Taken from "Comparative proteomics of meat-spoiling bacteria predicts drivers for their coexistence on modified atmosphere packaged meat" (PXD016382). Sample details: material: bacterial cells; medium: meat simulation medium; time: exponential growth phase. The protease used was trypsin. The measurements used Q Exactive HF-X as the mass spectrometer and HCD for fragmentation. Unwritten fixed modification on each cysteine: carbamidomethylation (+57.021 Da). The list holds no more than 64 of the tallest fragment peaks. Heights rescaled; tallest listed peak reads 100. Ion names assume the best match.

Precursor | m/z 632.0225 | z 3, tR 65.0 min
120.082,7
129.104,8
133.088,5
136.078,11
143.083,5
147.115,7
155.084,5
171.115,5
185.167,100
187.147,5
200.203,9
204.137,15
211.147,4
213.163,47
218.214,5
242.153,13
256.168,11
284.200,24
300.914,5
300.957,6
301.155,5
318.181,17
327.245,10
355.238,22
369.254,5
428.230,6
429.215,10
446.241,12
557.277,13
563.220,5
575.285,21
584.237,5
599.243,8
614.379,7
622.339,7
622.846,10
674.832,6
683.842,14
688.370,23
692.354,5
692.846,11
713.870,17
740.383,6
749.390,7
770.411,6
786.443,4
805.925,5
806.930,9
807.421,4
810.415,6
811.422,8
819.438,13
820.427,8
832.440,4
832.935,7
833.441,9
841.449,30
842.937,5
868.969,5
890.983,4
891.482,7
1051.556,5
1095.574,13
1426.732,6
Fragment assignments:
y1 147.115
y2 204.137
y3 318.181
y4 446.241
y5 575.285
y6 688.370
y12 1426.732
y12^2+ 713.870
y13^2+ 770.411
y14^2+ 805.925
y15^2+ 841.449
y16^2+ 890.983
b2 213.163
b3 284.200
b4 355.238
y1-18 129.104
y3-17 301.155
y4-18 428.230
y4-17 429.215
y5-18 557.277
y15-18^2+ 832.440
y15-17^2+ 832.935
a2 185.167
a4 327.245
internal AA 143.083
internal VA 171.115
internal LP 211.147
internal VAA 242.153
internal AAL 256.168
Y immonium 136.078
y15-17^2+ iso1 833.441
y16^2+ iso1 891.482
Proposed peptides: {"IVAALPTLEYILEQNGK plus a sodium ion in place of a proton (+21.982 Da), site not determined": "45%", "IVAALPTIEYILEQNGK, carrying a sodium ion in place of a proton (+21.982 Da) at an undetermined site": "45%"}
Precursor neutral mass: 1893.046 Da